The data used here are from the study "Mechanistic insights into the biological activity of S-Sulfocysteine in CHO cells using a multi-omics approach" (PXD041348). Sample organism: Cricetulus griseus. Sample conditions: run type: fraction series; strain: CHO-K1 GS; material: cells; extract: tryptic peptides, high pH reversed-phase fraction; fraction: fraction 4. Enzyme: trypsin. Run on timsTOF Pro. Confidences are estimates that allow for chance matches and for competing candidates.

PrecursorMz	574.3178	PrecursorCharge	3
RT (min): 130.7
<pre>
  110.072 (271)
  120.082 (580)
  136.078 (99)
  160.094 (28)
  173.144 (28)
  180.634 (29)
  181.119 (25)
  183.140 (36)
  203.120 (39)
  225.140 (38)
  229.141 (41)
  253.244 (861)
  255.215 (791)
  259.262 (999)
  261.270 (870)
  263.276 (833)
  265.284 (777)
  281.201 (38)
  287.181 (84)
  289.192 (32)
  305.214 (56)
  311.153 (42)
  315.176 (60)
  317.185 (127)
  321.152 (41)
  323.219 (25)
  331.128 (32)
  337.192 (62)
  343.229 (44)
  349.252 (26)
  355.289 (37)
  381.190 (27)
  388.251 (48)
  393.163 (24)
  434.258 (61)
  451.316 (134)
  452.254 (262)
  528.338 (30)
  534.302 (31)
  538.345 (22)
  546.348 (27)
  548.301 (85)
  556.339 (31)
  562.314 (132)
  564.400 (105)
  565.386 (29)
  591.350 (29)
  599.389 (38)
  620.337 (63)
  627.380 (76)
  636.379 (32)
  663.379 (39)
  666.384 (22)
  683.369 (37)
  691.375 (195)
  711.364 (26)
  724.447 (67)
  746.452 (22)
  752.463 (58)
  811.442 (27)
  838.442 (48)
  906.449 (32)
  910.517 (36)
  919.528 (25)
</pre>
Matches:
- [TMTpro]-M[Oxidation]PAAFMGMLK[TMTpro] | 99%
Chemical formula: C65[13C]14H131N13[15N]4O18S3; Bonds covered: 6 of 9; Stretches of unproven order: M1-A3, G7-M8
Fragment ions:
y1: 451.316
y2: 564.400
y4: 752.463
b3: 620.337
b4: 691.375
b5: 838.442
b3-64: 556.339
b4-64: 627.380
a4: 663.379
immonium F: 120.082
intact tag: 305.214